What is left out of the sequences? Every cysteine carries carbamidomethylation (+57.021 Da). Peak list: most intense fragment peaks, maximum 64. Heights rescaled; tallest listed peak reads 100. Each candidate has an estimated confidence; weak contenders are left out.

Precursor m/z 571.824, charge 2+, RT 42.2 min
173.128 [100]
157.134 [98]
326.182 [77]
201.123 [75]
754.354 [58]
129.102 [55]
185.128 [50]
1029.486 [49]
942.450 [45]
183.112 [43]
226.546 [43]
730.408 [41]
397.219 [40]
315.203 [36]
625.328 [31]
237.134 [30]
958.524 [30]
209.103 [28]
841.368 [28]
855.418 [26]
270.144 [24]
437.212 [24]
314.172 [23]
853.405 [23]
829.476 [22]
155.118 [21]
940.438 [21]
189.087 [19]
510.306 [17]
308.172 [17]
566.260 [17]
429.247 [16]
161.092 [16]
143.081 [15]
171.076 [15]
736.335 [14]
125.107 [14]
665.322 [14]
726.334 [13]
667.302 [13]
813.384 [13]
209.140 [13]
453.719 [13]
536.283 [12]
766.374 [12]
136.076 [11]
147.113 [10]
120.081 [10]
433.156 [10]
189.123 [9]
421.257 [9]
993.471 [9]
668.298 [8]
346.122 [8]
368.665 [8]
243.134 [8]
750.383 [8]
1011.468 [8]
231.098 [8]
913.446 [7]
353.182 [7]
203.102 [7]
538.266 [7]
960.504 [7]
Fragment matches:
147.11 → y1 +K
315.20 → y3 +PA
429.25 → y4 +N
730.41 → y7 +STI
829.48 → y8 +V
958.52 → y9 +E
185.13 → b2 +AI
314.17 → b3 +E
129.10 → y1-H2O
201.12 → y2-NH3
157.13 → a2
ID: AIEVSTINPAK (confidence 99%)
Mods: none | Calculated mass: 1141.6343 Da | Intensity explained: 29% | Bonds covered: 6 of 10 | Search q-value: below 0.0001 | Organism: Fervidobacterium pennivorans | Precursor neutral mass: 1141.633 Da

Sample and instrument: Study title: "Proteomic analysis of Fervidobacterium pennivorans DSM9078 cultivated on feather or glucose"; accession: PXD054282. Origin (species): Fervidobacterium pennivorans DSM 9078. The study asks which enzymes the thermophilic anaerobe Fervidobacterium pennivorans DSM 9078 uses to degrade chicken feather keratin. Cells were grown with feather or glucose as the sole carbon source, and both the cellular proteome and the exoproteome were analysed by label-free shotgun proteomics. Experimental condition: strain: DSM 9078; genome: CP003260. Cleaved with trypsin. Acquired on Orbitrap Exploris 480.